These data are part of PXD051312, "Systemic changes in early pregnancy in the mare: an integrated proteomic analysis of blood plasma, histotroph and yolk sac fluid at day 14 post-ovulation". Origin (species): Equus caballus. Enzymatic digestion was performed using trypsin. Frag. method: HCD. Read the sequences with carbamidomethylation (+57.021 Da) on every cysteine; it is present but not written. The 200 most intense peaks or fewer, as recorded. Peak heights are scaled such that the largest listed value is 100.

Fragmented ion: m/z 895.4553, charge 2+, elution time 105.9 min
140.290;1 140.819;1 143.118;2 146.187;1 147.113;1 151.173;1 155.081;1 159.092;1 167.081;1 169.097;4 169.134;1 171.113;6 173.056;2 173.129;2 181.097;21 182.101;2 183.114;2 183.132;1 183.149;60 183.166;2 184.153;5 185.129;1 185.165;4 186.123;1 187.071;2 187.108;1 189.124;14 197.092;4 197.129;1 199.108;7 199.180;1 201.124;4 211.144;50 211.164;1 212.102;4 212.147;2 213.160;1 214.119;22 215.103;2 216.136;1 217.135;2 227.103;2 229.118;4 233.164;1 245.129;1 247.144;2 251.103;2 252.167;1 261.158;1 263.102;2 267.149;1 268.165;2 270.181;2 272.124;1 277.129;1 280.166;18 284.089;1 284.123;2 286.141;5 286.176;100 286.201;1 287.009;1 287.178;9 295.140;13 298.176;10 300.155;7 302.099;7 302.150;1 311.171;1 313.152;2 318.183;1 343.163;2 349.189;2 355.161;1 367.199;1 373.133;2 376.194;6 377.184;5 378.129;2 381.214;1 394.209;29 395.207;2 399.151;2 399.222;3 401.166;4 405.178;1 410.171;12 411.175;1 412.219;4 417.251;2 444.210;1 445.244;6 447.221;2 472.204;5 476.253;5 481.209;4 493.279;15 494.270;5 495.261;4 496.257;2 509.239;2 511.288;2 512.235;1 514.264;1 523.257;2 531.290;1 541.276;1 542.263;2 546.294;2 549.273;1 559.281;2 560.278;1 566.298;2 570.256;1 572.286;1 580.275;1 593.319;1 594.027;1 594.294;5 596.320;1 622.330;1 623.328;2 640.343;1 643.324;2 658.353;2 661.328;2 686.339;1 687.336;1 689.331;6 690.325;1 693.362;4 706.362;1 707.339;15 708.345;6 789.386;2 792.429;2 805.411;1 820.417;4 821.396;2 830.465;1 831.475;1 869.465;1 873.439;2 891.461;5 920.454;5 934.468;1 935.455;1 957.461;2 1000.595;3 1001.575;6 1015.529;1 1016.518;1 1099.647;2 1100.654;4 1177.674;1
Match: VNPTVFFDIAVDGEPLG, 99%
Elemental formula: C83H124N18O26
Monoisotopic mass: 1788.8934 Da
Matched intensity: 49%
Bond coverage: 9 of 16
Organism: Equus caballus
Observed mass: 1788.896 Da
Cleavage: one end was not made by the enzyme
Annotation:
171.113 y(2)-H2O
186.123 a(2)
189.124 y(2)
197.092 b(2)-NH3
214.119 b(2)
268.165 y(3)-H2O
272.124 internal VDG
280.166 internal PTV-H2O
284.089 internal DGE-H2O
284.123 internal GEP
286.141 internal AVD
286.176 y(3)
287.178 y(3) iso1
295.140 internal NPT-H2O
298.176 internal PTV
300.155 internal DIA
302.099 internal DGE
311.171 b(3)
313.152 internal NPT
343.163 internal AVDG
394.209 b(4)-H2O
399.151 internal DGEP
399.222 internal DIAV
401.166 internal VDGE
410.171 internal FFD
411.175 internal FFD iso1
412.219 b(4)
445.244 internal PTVF
447.221 internal FDIA
493.279 b(5)-H2O
495.261 internal TVFF
509.239 internal VFFD
511.288 b(5)
523.257 internal FFDI
640.343 b(6)-H2O
658.353 b(6)
686.339 y(7)
707.339 internal PTVFFD
708.345 internal PTVFFD iso1
920.454 b(8)
1015.529 b(9)-H2O
1016.518 b(9)-NH3